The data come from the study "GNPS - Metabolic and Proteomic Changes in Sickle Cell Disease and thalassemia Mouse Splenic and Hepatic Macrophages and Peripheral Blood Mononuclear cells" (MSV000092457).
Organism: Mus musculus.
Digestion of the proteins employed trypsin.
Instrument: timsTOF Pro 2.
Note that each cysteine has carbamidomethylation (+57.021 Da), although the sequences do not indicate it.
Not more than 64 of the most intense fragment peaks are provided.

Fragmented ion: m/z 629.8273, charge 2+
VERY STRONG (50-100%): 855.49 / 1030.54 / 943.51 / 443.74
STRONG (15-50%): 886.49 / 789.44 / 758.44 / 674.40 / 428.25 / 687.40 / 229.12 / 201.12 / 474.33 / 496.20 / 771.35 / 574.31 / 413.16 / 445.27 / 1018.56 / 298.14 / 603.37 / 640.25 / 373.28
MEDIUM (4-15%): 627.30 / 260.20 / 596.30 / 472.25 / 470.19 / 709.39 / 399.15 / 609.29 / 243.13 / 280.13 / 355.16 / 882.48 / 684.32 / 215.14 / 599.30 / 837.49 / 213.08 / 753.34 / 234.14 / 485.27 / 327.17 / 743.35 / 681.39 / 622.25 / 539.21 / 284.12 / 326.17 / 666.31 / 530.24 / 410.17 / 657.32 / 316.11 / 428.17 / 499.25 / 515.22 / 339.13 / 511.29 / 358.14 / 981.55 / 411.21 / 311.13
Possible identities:
1. DLSGPDAETLLK (confidence 99%)
Mass error: -4.1 ppm
Matched intensity: 47%
Order not fixed by the main ion series: D1-L2, L11-K12
Marked peaks: 201.12 a2, 215.14 internal TL, 229.12 b2, 260.20 y2, 298.14 b3-H2O, 316.11 internal DAE, 355.16 b4-H2O, 373.28 y3, 413.16 internal PDAE, 443.74 y8(2+), 472.25 y9(2+), 474.33 y4, 603.37 y5, 627.30 internal PDAETL, 674.40 y6, 789.44 y7, 886.49 y8, 943.51 y9, 1030.54 y10